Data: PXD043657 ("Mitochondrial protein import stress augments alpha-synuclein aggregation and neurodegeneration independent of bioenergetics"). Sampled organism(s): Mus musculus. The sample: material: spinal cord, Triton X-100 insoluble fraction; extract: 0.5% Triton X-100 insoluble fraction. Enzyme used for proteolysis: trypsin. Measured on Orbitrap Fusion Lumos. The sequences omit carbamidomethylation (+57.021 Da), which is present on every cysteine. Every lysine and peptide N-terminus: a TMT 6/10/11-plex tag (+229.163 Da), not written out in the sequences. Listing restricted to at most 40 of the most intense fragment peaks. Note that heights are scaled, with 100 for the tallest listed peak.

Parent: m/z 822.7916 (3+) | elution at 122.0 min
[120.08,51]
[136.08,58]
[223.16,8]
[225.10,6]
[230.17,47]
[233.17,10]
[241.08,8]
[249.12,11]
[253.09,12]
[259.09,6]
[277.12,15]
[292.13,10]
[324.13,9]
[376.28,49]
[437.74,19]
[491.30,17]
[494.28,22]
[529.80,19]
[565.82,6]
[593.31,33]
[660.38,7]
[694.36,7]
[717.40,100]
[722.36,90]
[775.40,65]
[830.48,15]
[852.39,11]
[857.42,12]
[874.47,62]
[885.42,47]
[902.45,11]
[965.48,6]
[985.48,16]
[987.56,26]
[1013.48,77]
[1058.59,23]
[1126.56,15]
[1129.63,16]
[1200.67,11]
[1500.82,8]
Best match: SLTEDVLAAALADHLPEDK
Estimated confidence: 0.99
Other contenders: n/a
Mods: only the fixed ones | Monoisotopic mass: 2465.3419 Da | Precursor mass error: +4.5 ppm | Share of listed intensity explained: 43% | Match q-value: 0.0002 | Protein: GPI-anchor transamidase component PIGS (Pigs, Q6PD26) | Termini: one end was not made by the enzyme
What each peak is: 376.28 (y1), 491.30 (y2), 717.40 (y4), 830.48 (y5), 660.38 (b4), 775.40 (b5), 874.47 (b6), 987.56 (b7), 1058.59 (b8), 1129.63 (b9), 1200.67 (b10), 324.13 (int. ADH), 230.17 (cleaved tag)